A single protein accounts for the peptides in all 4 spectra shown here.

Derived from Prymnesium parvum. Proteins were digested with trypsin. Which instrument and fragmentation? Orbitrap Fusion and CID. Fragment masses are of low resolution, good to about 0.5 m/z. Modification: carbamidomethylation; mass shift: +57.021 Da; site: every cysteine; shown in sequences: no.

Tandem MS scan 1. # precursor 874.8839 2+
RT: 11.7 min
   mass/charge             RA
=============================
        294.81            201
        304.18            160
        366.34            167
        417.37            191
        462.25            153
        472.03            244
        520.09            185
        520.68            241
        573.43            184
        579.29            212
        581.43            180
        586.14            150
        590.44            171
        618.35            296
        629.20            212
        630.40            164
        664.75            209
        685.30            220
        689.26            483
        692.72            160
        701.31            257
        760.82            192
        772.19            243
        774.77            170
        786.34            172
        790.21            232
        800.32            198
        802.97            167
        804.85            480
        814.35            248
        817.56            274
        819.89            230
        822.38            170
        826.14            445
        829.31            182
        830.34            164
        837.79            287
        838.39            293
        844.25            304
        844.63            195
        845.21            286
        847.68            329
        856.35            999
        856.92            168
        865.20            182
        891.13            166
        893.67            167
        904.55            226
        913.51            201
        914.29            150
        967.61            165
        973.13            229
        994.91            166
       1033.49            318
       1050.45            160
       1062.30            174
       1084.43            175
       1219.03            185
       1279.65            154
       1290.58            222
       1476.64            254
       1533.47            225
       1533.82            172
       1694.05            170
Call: SKGGEAADESQGQAEER
Probability: 99%
Interpreted peaks: 304.18 (y2), 689.26 (y6), 817.56 (y7), 904.55 (y8), 1033.49 (y9), 1290.58 (y12), 1476.64 (y14), 1533.47 (y15), 800.32 (y7-NH3), 573.43 (a7)

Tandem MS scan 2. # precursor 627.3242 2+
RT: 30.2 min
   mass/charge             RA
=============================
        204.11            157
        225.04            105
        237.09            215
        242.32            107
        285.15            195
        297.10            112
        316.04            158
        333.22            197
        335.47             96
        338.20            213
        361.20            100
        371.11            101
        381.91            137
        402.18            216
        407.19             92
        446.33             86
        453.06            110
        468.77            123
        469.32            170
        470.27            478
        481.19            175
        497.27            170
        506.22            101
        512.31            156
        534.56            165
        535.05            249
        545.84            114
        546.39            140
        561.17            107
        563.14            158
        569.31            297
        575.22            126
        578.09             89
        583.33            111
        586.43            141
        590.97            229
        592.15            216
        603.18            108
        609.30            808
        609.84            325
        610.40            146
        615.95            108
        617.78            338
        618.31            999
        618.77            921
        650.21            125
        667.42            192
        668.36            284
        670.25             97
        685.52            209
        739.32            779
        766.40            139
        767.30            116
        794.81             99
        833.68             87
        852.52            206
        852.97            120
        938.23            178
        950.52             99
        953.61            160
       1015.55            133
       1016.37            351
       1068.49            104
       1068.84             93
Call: NADTIAVVHEGK
Probability: 99%
Interpreted peaks: 204.11 (y2), 333.22 (y3), 470.27 (y4), 569.31 (y5), 668.36 (y6), 739.32 (y7), 852.52 (y8), 953.61 (y9), 1068.49 (y10), 535.05 (y10 2+), 402.18 (b4), 586.43 (b6), 685.52 (b7), 497.27 (b5-H2O), 667.42 (b7-H2O), 766.40 (b8-H2O), 618.31 (precursor-H2O 2+)

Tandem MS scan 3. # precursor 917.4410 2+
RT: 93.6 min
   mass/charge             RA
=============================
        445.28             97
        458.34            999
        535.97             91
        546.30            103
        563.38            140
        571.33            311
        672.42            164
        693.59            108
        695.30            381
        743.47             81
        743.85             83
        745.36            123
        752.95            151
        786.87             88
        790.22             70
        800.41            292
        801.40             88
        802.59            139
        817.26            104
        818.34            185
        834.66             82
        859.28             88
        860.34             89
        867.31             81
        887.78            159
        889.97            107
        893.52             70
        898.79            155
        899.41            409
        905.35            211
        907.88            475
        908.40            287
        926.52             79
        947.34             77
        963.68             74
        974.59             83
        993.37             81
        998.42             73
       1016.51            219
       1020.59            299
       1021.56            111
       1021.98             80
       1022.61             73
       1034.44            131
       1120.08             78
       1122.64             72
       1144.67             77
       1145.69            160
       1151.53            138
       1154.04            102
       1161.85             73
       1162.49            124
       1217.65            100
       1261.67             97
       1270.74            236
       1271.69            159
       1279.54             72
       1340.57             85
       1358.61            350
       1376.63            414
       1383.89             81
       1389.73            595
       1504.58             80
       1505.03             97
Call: SEIDPFEESGATLPSVR
Probability: 99%
Interpreted peaks: 458.34 (y4), 571.33 (y5), 672.42 (y6), 743.47 (y7), 1016.51 (y10), 1145.69 (y11), 1389.73 (y13), 695.30 (y13 2+), 752.95 (y14 2+), 445.28 (b4), 818.34 (b7), 947.34 (b8), 1034.44 (b9), 1162.49 (b11), 1376.63 (b13), 998.42 (y10-H2O), 1144.67 (b11-H2O), 1358.61 (b13-H2O), 800.41 (b7-H2O or y8), 908.40 (precursor-H2O 2+)

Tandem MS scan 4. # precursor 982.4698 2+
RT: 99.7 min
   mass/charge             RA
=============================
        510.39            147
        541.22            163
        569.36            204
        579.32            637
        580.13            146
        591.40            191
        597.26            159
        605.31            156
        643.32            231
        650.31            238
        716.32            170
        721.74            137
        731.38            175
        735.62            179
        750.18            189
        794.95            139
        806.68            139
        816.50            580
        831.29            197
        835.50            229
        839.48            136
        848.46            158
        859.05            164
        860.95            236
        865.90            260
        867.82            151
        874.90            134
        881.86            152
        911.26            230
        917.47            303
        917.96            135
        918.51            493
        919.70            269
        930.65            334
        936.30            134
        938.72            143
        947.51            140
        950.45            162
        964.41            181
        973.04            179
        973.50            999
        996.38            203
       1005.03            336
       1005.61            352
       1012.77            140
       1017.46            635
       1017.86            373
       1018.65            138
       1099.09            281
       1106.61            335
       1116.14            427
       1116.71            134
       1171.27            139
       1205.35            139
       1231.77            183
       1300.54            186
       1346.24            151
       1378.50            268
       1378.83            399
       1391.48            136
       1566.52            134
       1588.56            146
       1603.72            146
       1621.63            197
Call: QDVGWFDVSNPQELTTK
Probability: 99%
Interpreted peaks: 591.40 (y5), 816.50 (y7), 930.65 (y8), 1017.46 (y9), 1116.71 (y10), 1231.77 (y11), 1378.83 (y12), 1621.63 (y14), 860.95 (y15 2+), 918.51 (y16 2+), 848.46 (b7), 947.51 (b8), 1603.72 (y14-H2O), 569.36 (b5-NH3), 716.32 (b6-NH3), 831.29 (b7-NH3), 973.50 (precursor-H2O 2+)

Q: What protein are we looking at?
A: Bile salt export pump (AB1Y20_022868, A0AB34JDX3).

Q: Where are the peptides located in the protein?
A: QDVGWFDVSNPQELTTK (112-128), SEIDPFEESGATLPSVR (427-443), NADTIAVVHEGK (651-662), SKGGEAADESQGQAEER (964-980).

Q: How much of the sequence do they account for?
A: 63 of 1364 residues; coverage 5%.